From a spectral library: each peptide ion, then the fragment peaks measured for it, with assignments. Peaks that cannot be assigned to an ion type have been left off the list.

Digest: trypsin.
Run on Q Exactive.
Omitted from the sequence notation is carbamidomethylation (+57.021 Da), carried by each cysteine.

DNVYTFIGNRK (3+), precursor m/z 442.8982
120.081 1.00 = imm. F | 129.102 0.26 = y(1)-H2O | 130.086 0.09 = y(1)-NH3 | 136.076 0.74 = imm. Y | 147.113 0.18 = y(1) |
202.082 0.07 = a(2) | 212.067 0.12 = b(2)-H2O | 213.051 0.15 = b(2)-NH3 | 221.129 0.46 = int(TF-CO) | 230.077 0.33 = b(2) |
235.144 0.17 = int(VY-CO) | 237.124 0.12 = int(YT-CO) | 247.108 0.09 = int(YT-H2O) | 249.123 0.16 = int(TF) | 263.139 0.06 = int(VY) |
265.118 0.09 = int(YT) | 329.145 0.03 = b(3) | 457.251 0.06 = y(4)-NH3 | 474.279 0.55 = y(4) | 587.363 0.40 = y(5) |
606.336 0.08 = y(10)^2+ | 734.431 0.18 = y(6) | 835.479 0.13 = y(7)
Certainty: secure